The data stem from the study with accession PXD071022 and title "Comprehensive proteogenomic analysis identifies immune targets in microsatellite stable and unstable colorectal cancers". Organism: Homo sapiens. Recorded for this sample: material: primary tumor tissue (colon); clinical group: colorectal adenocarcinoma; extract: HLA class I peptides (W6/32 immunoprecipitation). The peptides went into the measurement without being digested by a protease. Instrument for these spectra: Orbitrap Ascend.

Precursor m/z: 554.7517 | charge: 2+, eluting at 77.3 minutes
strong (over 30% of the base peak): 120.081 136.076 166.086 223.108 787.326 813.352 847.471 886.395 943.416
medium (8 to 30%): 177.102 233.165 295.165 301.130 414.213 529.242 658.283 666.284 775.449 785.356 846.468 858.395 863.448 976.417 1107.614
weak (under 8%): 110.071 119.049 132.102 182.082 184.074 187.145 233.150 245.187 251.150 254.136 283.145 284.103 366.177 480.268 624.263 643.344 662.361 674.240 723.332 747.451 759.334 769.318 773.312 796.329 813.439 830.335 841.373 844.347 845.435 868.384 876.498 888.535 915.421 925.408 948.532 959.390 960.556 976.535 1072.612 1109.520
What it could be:
1) YHIDEEVGF (confidence 99%)
Elemental formula: C51H69N11O17 | Mass error: +1.4 ppm | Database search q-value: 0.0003 | Neutral mass: 1107.489 Da
Peak assignments:
ion	m/z
F immonium	120.081
b6	787.326
y2	223.108
y1	166.086
b7	886.395
Y immonium	136.076
b8	943.416
b2	301.130
a7	858.395
b5	658.283
b3	414.213
b4	529.242
b6-H2O	769.318
b7-H2O	868.384
H immonium	110.071
a6	759.334
a8	915.421
b8-H2O	925.408
Likely also present: IHDNGEFYL (2+, m/z 554.26): y1 132.102, b2 251.150, y2 295.165, b3 366.177, b6 666.284, b7 813.352, b8 976.417